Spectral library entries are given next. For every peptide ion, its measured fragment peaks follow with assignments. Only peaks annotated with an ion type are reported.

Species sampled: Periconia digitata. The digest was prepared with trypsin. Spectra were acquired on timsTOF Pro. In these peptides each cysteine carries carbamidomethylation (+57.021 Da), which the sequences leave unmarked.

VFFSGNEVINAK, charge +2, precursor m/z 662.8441
219.150 4 a2
445.274 7 y4
481.237 11 b4
544.341 12 y5
652.299 4 b6
673.382 6 y6
781.352 4 b7
787.422 6 y7
826.430 4 y8-H2O
844.446 51 y8
862.404 4 b8-H2O
914.442 5 y9-NH3
931.481 90 y9
993.487 4 b9
1060.549 4 y10-H2O
1078.549 100 y10
1225.605 11 y11
1324.687 26 p
Confidence: very strong